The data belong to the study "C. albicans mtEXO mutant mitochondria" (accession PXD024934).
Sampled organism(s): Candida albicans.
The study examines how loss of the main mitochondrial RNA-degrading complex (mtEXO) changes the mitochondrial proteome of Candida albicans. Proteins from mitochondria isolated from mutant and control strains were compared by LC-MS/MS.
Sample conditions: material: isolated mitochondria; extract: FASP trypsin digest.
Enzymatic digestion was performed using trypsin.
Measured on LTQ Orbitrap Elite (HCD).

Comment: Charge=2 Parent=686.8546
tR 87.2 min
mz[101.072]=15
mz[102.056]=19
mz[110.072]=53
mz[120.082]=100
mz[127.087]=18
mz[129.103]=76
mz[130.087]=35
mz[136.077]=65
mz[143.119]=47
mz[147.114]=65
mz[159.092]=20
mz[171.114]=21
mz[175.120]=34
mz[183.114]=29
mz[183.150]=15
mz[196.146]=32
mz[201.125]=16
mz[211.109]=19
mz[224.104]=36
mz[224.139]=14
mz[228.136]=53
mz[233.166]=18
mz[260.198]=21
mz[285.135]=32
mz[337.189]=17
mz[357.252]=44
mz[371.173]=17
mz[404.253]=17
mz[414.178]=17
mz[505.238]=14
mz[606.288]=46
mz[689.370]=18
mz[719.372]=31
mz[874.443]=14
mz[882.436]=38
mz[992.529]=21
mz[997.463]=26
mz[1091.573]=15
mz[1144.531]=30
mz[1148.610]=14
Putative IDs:
1. GLNQEEIEEALK 0.90
Modifications: none; Elemental formula: C58H97N15O23; Monoisotopic mass: 1371.6882 Da; Explained intensity: 24%; Bond coverage: 3 of 11; Protein's organism: Candida albicans; Order not shown by the fragments: G1-L2, N3-A10
Ion assignments: 147.114 [y1]; 260.198 [y2]; 171.114 [b2]; 129.103 [y1-H2O]; 130.087 [y1-NH3]; 143.119 [a2]; 101.072 [imm Q]; 102.056 [imm E]
Further peaks fit a co-eluting peptide: LNFDYITSNER/2 at m/z 686.33, with 175.120 [y1]; 228.136 [b2]; 505.238 [y4]; 606.288 [y5]; 719.372 [y6]; 882.436 [y7]; 997.463 [y8]; 1144.531 [y9]